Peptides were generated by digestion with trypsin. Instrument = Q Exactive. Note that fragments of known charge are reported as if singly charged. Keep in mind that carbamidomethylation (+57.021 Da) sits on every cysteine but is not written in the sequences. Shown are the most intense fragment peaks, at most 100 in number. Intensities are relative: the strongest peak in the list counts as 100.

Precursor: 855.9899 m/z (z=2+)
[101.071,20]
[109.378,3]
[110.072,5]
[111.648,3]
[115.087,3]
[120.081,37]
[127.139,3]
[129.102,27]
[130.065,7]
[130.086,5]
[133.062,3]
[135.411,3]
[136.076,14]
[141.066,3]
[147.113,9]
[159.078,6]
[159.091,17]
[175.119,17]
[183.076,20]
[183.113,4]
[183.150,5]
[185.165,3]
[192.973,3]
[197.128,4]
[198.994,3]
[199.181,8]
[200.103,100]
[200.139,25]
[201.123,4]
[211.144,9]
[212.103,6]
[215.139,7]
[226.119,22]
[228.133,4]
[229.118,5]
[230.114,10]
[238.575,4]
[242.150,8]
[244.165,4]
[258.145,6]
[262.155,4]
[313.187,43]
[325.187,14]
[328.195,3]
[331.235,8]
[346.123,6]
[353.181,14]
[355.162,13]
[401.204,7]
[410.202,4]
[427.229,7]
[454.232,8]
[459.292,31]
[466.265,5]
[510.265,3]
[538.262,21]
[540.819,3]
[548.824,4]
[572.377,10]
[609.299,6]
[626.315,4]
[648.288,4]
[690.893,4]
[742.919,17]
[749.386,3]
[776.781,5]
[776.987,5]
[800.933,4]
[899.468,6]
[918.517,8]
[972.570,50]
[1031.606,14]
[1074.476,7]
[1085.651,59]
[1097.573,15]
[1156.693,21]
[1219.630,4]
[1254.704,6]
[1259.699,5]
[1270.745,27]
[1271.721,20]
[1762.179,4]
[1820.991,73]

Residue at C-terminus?
That is lysine (K).

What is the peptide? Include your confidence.
AQLQNAIDTALIQAIK, probability 0.99

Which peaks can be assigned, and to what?
147.11 = y1 | 331.24 = y3 | 459.29 = y4 | 572.38 = y5 | 972.57 = y9 | 1085.65 = y10 | 1156.69 = y11 | 1270.75 = y12 | 200.10 = b2 | 313.19 = b3 | 129.10 = y1-H2O | 130.09 = y1-NH3 | 690.89 = y13-H2O 2+ | 183.08 = b2-NH3 | 538.26 = b5-NH3 | 609.30 = b6-NH3 | 201.12 = ID-CO internal | 229.12 = ID internal | 242.15 = QL internal | 401.20 = AIDT internal | 427.23 = LQNA internal | 101.07 = immonium Q